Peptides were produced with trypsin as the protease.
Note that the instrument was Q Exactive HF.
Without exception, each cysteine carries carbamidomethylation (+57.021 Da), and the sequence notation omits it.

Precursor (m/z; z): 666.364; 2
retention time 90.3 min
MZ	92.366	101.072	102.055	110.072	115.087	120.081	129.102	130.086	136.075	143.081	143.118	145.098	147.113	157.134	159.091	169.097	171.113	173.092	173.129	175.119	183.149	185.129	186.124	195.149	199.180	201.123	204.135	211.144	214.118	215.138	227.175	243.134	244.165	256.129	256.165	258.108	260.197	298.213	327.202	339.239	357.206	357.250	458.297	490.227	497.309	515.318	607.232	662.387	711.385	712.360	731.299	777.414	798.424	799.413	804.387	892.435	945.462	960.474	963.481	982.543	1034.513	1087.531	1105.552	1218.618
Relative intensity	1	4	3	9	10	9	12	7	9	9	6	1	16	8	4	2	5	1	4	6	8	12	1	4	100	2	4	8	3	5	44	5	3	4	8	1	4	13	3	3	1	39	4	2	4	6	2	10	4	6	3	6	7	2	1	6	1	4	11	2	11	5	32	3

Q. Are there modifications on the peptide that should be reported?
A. No, there is none to report.

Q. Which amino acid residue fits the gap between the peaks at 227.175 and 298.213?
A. Observed difference: 71.038. Matching residue: alanine (A). Residue mass: 71.037.

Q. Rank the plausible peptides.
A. IIAAADDFGTPLK
How sure: firm
Competing matches: -

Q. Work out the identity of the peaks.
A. 115.087: AA-28 internal, 120.081: imm F, 129.102: y1-18, 130.086: y1-17, 143.081: AA internal, 147.113: y1, 157.134: IA-28 internal, 183.149: PL-28 internal, 185.129: IA internal, 199.180: a2, 211.144: PL internal, 214.118: AAA internal, 227.175: b2, 256.129: GTP internal, 256.165: IAA internal, 258.108: AAD internal, 260.197: y2, 298.213: b3, 327.202: IAAA internal, 339.239: y3-18, 357.250: y3, 458.297: y4, 497.309: y5-18, 515.318: y5, 662.387: y6, 777.414: y7, 892.435: y8, 945.462: y9-18, 963.481: y9, 1034.513: y10, 1105.552: y11

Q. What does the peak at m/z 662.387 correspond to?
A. At m/z 662.387: y6, corresponding to the last 6 residues (FGTPLK), charge 1+.